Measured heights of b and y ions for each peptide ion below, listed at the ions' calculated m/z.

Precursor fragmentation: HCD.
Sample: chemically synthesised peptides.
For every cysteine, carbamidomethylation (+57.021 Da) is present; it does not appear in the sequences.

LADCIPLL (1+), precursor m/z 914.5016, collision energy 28
342.239  999 <y3>
460.186  809 <b4>
573.270  529 <b5>
300.155  180 <b3>
670.323  110 <b6>
455.323  90 <y4>
783.407  80 <b7>
245.186  60 <y2>
185.128  50 <b2>

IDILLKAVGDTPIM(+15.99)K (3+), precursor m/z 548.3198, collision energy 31
229.118  999 <b2>
342.202  679 <b3>
765.434  679 <y14++>
707.921  549 <y13++>
777.381  549 <y7>
504.285  529 <y4>
947.487  529 <y9>
651.378  500 <y12++>
605.333  430 <y5>
538.294  410 <y10++>
594.836  380 <y11++>
876.450  340 <y8>
294.148  320 <y2>
147.113  240 <y1>
455.286  230 <b4>
1075.582  180 <y10>
767.503  140 <b7>
252.646  110 <y4++>
720.360  100 <y6>
1188.666  40 <y11>
407.232  30 <y3>
303.170  20 <y5++>

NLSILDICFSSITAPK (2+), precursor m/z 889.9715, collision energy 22
1238.609  999 <y11>
1351.693  999 <y12>
1010.498  939 <y9>
244.166  569 <y2>
228.134  509 <b2>
1123.582  390 <y10>
1551.809  360 <y14>
1464.740  350 <b13>
656.361  300 <b6>
776.408  290 <y14++>
850.467  280 <y8>
541.334  260 <b5>
769.445  260 <b7>
428.250  240 <b4>
703.398  220 <y7>
315.203  210 <y3>
416.250  210 <y4>
315.166  190 <b3>
616.366  160 <y6>
1535.777  120 <b14>
732.892  80 <y13++>
929.476  80 <b8>
676.350  70 <y12++>
529.334  60 <y5>
1163.577  60 <b10>
1076.544  50 <b9>
832.950  30 <y15++>
147.113  10 <y1>
1250.609  10 <b11>

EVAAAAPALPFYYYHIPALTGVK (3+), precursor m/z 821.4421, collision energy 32
685.424  999 <y7>
834.943  979 <y14++>
975.530  470 <y17++>
300.155  430 <b3>
1668.878  430 <y14>
229.118  370 <b2>
935.567  280 <y9>
442.230  250 <b5>
371.193  240 <b4>
798.508  220 <y8>
1098.631  220 <y10>
891.493  190 <b10>
1261.694  160 <y11>
404.250  150 <y4>
303.203  110 <y3>
1011.048  110 <y18++>
1424.757  110 <y12>
513.267  100 <b6>
712.882  100 <y12++>
147.113  80 <y1>
1571.826  50 <y13>
517.334  40 <y5>
786.417  40 <y13++>
246.181  30 <y2>
927.003  30 <y16++>
1046.567  30 <y19++>
588.372  20 <y6>
631.351  20 <y11++>
1082.085  20 <y20++>
1781.963  20 <y15>
549.819  10 <y10++>
1117.604  10 <y21++>
1950.052  10 <y17>

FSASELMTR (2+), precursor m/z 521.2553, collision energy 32
807.403  999 <y7>
894.435  679 <y8>
736.366  639 <y6>
520.291  300 <y4>
235.108  270 <b2>
649.334  240 <y5>
407.207  170 <y3>
175.119  120 <y1>
276.167  100 <y2>
306.145  60 <b3>

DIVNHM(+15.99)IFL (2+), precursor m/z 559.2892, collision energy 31
839.408  999 <b7>
279.170  709 <y2>
726.324  579 <b6>
229.118  549 <b2>
132.102  330 <y1>
986.476  250 <b8>
363.666  170 <b6++>
889.460  170 <y7>
579.289  120 <b5>
790.392  100 <y6>
328.187  80 <b3>
420.208  70 <b7++>
676.349  60 <y5>
539.290  20 <y4>
445.234  10 <y7++>

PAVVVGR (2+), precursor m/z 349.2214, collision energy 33
175.119  999 <y1>
600.383  669 <y6>
529.346  440 <y5>
430.277  400 <y4>
169.097  340 <b2>
331.209  220 <y3>
232.140  90 <y2>
268.166  90 <b3>

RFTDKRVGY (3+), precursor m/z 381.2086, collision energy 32
182.081  999 <y1>
520.251  979 <b4>
494.272  699 <y4>
402.727  559 <b6++>
304.177  420 <b2>
622.367  380 <y5>
480.772  320 <b8++>
405.224  230 <b3>
239.103  190 <y2>
737.394  170 <y6>
648.346  120 <b5>
311.687  100 <y5++>

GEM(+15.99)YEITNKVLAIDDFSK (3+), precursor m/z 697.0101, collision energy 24
795.388  999 <y7>
908.472  669 <y8>
724.351  559 <y6>
878.462  549 <y15++>
334.107  380 <b3>
611.267  370 <y5>
591.279  330 <b10++>
675.867  320 <y12++>
796.930  320 <y14++>
951.979  320 <y16++>
541.745  300 <b9++>
732.409  300 <y13++>
187.071  240 <b2>
647.821  240 <b11++>
739.297  210 <b6>
626.213  190 <b5>
683.340  170 <b12++>
1181.551  160 <b10>
454.740  140 <y8++>
496.240  110 <y4>
625.343  100 <y11++>
1082.482  100 <b9>
381.213  90 <y3>
1007.541  80 <y9>
497.170  70 <b4>
234.145  60 <y2>
362.679  50 <y6++>
568.322  50 <y10++>
147.113  40 <y1>
398.198  40 <y7++>
840.344  40 <b7>
739.882  30 <b13++>
954.387  30 <b8>
1294.635  20 <b11>
1365.672  20 <b12>
504.274  10 <y9++>

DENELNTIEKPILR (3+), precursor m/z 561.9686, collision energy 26
720.414  999 <y12++>
598.872  569 <y10++>
245.077  490 <b2>
663.393  440 <y11++>
542.330  360 <y9++>
498.340  160 <y4>
755.477  110 <y6>
485.308  100 <y8++>
784.936  70 <y13++>
359.120  60 <b3>
626.435  60 <y5>
175.119  40 <y1>
488.162  40 <b4>
868.561  40 <y7>
969.609  40 <y8>
1083.652  40 <y9>
288.203  30 <y2>
378.242  20 <y6++>
434.784  10 <y7++>

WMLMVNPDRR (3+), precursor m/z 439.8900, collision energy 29
500.771  999 <y8++>
566.292  919 <y9++>
331.220  310 <y2>
444.229  280 <y7++>
175.119  200 <y1>
378.709  200 <y6++>
166.114  120 <y2++>
543.300  60 <y4>
272.154  50 <y4++>
318.127  50 <b2>
329.175  50 <y5++>
657.343  50 <y5>
756.411  50 <y6>

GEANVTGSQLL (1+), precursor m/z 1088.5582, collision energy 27
957.464  999 <b10>
618.346  819 <y6>
844.380  669 <b9>
471.220  549 <b5>
572.267  539 <b6>
716.321  420 <b8>
629.289  250 <b7>
372.151  180 <b4>
717.414  140 <y7>
373.245  90 <y3>
517.298  70 <y5>
831.457  70 <y8>
187.071  60 <b2>
258.108  60 <b3>
902.494  60 <y9>
245.186  30 <y2>
460.277  30 <y4>
132.102  20 <y1>